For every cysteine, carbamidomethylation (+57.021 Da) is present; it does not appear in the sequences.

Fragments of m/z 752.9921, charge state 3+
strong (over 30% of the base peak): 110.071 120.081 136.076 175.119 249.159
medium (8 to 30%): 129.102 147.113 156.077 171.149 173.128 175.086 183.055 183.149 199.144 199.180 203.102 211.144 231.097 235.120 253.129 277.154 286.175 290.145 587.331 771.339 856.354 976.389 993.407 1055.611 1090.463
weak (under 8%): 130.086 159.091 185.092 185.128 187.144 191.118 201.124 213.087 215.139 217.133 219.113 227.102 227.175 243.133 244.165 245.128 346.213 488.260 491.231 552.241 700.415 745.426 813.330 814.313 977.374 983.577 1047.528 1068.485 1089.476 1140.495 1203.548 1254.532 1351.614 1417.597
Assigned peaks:
175.119	y1
290.145	y2
552.241	y4
856.354	y6
993.407	y7
1140.495	y8
1254.532	y9
1417.597	y10
277.154	b2
976.389	y7-NH3
249.159	a2
187.144	internal-LT-CO
203.102	internal-TE-CO
213.087	internal-TE-H2O
215.139	internal-LT
231.097	internal-TE
110.071	imm. H
120.081	imm. F
136.076	imm. Y
159.091	imm. W
ID: YLTEEGFYNFHNW[+3.9949]FDDR (probable)
Modifications: oxidation to kynurenine on W13; Formula: C105H133N25O32; Theoretical neutral mass: 2255.9548 Da; Precursor neutral mass: 2255.954 Da

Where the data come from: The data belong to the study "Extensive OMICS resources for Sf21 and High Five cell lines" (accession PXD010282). Species listed for the study: Spodoptera frugiperda and Trichoplusia ni. Experimental condition: strain: Sf21; material: cells; extract: tryptic peptides, high pH reversed-phase prefractionated; method: MaxQuant Andromeda peak list, HCD FTMS. The digestion used trypsin. Charge deconvolution was applied to those fragments whose charge was readable.